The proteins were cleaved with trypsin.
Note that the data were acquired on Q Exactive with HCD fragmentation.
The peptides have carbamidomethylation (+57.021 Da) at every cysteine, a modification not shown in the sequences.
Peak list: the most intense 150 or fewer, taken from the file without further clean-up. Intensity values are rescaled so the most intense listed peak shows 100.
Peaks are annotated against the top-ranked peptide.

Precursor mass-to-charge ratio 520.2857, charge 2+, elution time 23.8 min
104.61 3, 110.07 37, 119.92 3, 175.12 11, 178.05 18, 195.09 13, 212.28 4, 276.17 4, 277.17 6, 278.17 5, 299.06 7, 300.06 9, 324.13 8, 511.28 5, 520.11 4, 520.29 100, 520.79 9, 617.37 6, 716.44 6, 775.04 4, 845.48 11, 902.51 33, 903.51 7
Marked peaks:
- y1 +R, 175.12
- y5, 617.37
- y6 +V, 716.44
- y7 +E, 845.48
- y8 +G, 902.51
- b2 +HG, 195.09
- b3 +E, 324.13
- precursor-H2O++, 511.28
- immonium H, 110.07
- y8 M+1, 903.51
Sequence: HGEVTNVKR (prob. 99%)
PTMs: none
Molecular formula: C43H74N16O14
Calculated mass: 1038.5570 Da
Error: -0.2 ppm
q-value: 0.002
Neutral mass: 1038.557 Da
Stretches of unproven order: T5-K8